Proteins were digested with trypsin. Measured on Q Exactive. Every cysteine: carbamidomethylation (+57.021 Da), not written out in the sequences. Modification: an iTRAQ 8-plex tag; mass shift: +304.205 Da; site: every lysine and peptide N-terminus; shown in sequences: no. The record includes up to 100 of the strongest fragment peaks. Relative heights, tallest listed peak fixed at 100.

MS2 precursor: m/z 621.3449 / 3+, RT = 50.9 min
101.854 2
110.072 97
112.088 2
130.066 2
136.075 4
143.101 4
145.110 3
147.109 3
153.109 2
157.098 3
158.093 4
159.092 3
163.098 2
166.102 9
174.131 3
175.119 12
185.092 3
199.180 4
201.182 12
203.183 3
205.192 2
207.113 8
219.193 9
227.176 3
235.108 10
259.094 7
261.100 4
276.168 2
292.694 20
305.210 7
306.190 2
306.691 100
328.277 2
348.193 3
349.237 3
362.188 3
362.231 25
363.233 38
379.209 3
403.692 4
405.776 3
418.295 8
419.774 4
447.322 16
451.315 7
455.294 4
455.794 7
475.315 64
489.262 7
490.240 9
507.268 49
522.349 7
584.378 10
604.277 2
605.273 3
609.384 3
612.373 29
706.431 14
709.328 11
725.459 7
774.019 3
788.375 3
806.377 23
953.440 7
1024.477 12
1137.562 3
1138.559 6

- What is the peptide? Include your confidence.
  GLHILAFPSN(deam)QFGR (prob. 99%)

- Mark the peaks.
  110.07 immonium H
112.09 immonium R-17
157.10 int PS-28
158.09 y(1)-17
175.12 y(1)
185.09 int PS
199.18 int IL-28
227.18 int IL
305.21 cleaved tag
306.69 b(3)^2
362.23 b(1)
363.23 b(4)^2
379.21 y(3)
403.69 y(7)^2
419.77 b(5)^2
447.32 a(2)
455.29 b(6)^2
475.32 b(2)
490.24 y(4)-17
507.27 y(4)
584.38 a(3)
605.27 y(5)-17
612.37 b(3)
709.33 y(6)
725.46 b(4)
788.38 y(7)-18
806.38 y(7)
953.44 y(8)
1024.48 y(9)
1137.56 y(10)

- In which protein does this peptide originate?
  Glutathione peroxidase (A0A1X8VCI0), residues 64 to 77.

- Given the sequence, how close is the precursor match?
  Compared with the calculated m/z (621.3457), the error amounts to -1.3 ppm.

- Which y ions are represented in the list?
  y1, y3, y4, y6, y7, y8, y9 and y10.

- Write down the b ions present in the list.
  b1, b2, b3, b4, b5 and b6.